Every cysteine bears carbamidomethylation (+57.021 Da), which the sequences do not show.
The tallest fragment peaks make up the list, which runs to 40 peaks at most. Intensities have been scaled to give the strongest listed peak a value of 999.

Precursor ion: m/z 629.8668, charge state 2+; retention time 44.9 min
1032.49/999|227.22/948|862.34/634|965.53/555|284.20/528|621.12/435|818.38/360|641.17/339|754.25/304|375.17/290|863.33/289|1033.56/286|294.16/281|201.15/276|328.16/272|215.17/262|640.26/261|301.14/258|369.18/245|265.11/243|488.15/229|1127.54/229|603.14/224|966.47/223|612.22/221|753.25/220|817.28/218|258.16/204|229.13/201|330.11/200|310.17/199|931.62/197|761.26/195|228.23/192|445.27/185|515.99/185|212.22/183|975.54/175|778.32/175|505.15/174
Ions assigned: y10 = 1032.49, b2 = 227.22, y8 = 862.34, b10-H2O = 965.53, b3 = 284.20, p-H2O 2+ = 621.12, y3 = 375.17, y8 iso1 = 863.33, y10 iso1 = 1033.56, a4 = 369.18, y4 = 488.15, y11-H2O = 1127.54, y5 = 603.14, b10-H2O iso1 = 966.47, b8-H2O = 753.25, y2-H2O = 258.16, y7 = 761.26, y9 = 975.54
Sequence: LLGITGTDLVEK [confident, 99%]
Mods: none
Calculated mass: 1257.7180 Da
Error: +0.8 ppm
Matched intensity: 57%
Bond coverage: 7 of 11

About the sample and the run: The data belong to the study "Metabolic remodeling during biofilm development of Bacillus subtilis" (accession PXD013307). The sample is from Bacillus subtilis subsp. subtilis NCIB 3610 = ATCC 6051 = DSM 10. The sample: strain: NCIB 3610; material: pellicle biofilm cells; time: 28 h. Proteins were proteolysed with trypsin. For these spectra the fragmentation method was HCD. Fragment m/z values are accurate only to about 0.5.